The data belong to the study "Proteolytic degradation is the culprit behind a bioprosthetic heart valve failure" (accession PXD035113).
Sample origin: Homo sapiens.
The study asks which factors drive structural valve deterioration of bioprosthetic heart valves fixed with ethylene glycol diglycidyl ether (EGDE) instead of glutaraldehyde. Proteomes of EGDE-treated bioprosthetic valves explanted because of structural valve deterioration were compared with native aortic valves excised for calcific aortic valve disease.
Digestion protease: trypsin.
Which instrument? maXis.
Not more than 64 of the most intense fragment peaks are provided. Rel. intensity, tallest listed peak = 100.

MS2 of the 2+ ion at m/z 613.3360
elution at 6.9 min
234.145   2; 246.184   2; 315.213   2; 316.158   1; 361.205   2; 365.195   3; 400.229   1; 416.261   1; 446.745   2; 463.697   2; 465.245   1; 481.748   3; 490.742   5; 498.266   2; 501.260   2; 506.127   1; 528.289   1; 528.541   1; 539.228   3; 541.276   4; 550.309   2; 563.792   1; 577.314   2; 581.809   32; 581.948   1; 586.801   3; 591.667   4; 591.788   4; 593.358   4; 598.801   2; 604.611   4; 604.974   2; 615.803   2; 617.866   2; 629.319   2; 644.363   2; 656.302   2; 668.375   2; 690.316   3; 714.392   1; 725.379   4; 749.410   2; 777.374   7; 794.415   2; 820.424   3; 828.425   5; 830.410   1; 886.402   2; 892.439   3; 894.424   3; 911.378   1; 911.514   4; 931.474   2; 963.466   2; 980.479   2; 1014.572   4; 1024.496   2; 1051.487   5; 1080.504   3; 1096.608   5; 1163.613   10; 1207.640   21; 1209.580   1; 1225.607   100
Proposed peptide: ESVGKGAVHDVK
Confidence in the match: 65%
Precursor neutral mass: 1224.657 Da
Identified fragments: 246.184 y2; 361.205 y3; 498.266 y4; 668.375 y6; 1096.608 y11; 501.260 b5; 629.319 b7; 980.479 b10; 490.742 b10 2+; 446.745 y9-H2O 2+; 963.466 b10-NH3